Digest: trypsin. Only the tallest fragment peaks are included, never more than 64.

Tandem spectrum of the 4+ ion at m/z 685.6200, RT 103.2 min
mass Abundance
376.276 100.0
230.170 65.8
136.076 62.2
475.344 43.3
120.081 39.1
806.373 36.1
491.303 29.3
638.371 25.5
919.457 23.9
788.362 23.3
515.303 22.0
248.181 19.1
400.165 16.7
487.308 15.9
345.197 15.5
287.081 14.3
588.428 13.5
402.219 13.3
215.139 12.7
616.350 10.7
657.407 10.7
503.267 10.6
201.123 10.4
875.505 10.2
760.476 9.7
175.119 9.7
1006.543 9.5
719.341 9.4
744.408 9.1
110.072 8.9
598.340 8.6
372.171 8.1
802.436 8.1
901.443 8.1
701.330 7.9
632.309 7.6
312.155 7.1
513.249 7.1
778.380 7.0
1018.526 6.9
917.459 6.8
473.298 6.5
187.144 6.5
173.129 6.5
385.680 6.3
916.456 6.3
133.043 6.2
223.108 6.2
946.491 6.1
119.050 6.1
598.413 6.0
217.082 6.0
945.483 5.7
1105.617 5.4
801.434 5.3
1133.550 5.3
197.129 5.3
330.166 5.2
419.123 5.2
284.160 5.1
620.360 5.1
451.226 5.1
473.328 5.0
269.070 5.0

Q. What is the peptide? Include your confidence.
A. (+229.16)-GTDESSIVDSSLTLVMDGDLVK(+229.16)
ID confidence: high, 98%

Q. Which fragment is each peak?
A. 376.276 y1; 475.344 y2; 588.428 y3; 760.476 y5; 875.505 y6; 1006.543 y7; 1105.617 y8; 503.267 b3; 632.309 b4; 719.341 b5; 806.373 b6; 919.457 b7; 1018.526 b8; 1133.550 b9; 701.330 b5-H2O; 788.362 b6-H2O; 901.443 b7-H2O; 778.380 a6; 419.123 int MDGD; 230.170 whole tag

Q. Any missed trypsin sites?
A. The peptide contains none.

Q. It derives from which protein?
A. Glyceraldehyde-3-phosphate dehydrogenase (gap2, Q9R6W2), residues 290 to 311 (other genes whose proteins hold it: 1).

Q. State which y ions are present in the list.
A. y1, y2, y3, y5, y6, y7 and y8.